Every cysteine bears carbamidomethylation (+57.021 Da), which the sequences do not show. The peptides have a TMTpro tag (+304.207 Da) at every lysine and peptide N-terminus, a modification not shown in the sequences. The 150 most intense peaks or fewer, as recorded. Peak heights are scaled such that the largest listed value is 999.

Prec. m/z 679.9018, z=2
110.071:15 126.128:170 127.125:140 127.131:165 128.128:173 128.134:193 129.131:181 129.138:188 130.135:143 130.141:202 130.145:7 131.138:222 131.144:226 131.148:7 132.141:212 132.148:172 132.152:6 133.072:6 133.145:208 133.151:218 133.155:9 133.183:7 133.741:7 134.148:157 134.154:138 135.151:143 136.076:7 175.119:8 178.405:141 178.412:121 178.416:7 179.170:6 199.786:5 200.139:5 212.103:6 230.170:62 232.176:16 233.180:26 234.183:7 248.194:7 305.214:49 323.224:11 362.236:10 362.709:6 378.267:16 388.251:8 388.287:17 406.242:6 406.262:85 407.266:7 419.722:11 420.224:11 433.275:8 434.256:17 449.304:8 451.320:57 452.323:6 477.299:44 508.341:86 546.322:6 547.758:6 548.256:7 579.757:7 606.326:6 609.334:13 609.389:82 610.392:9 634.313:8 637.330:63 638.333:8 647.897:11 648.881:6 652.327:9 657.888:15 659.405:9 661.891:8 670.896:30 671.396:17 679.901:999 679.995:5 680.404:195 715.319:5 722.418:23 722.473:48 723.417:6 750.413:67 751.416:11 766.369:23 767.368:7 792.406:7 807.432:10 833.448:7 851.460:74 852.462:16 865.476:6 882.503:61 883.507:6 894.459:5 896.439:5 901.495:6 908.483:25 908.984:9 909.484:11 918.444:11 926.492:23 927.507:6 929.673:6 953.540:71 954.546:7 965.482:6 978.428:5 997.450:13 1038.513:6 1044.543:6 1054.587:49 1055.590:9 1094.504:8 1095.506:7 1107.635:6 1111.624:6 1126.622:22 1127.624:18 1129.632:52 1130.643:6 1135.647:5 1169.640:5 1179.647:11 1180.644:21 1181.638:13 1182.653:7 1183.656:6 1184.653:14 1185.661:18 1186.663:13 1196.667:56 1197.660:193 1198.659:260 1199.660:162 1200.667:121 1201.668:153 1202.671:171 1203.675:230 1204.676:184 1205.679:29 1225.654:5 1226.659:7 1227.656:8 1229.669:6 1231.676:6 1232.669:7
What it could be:
- TACLTGK (99%)
Chemical formula: C46[13C]14H105N11[15N]4O17S
Calculated monoisotopic mass: 1357.7885 Da
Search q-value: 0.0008
Species: Homo sapiens
Peptide ends: one end was not made by the enzyme
Order not shown by the fragments: none
Peak identities: 126.128 = tag reporter, 127.125 = tag reporter, 127.131 = tag reporter, 128.128 = tag reporter, 128.134 = tag reporter, 129.131 = tag reporter, 129.138 = tag reporter, 130.135 = tag reporter, 130.141 = tag reporter, 130.145 = tag reporter, 131.138 = tag reporter, 131.144 = tag reporter, 131.148 = tag reporter, 132.141 = tag reporter, 132.148 = tag reporter, 132.152 = tag reporter, 133.145 = tag reporter, 133.151 = tag reporter, 133.155 = tag reporter, 134.148 = tag reporter, 134.154 = tag reporter, 135.151 = tag reporter, 305.214 = whole tag, 378.267 = a1, 406.262 = b1, 407.266 = b1 iso1, 449.304 = a2, 451.320 = y1, 452.323 = y1 iso1, 477.299 = b2, 508.341 = y2, 609.334 = a3, 609.389 = y3, 610.392 = y3 iso1, 637.330 = b3, 638.333 = b3 iso1, 670.896 = precursor-H2O++, 671.396 = precursor-H2O++ iso1, 679.901 = precursor++, 680.404 = precursor++ iso1, 722.418 = a4, 722.473 = y4, 723.417 = a4 iso1, 750.413 = b4, 751.416 = b4 iso1, 833.448 = b5-H2O, 851.460 = b5, 852.462 = b5 iso1, 865.476 = y5-NH3, 882.503 = y5, 883.507 = y5 iso1, 908.483 = b6, 909.484 = b6 iso1, 953.540 = y6, 954.546 = y6 iso1

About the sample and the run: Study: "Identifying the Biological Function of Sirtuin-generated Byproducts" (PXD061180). The origin of the sample is Homo sapiens. Sample details: strain: HCT116; material: cell lysate; extract: soluble fraction after 48-58 °C heat gradient; multiplexed treatments: water control, O-acetyl-ADP-ribose, ADP-ribose, nicotinamide, NAD, AMP (1 mM each). The proteins underwent trypsin digestion. The instrument in this experiment was Orbitrap Fusion Lumos; ions were fragmented by HCD.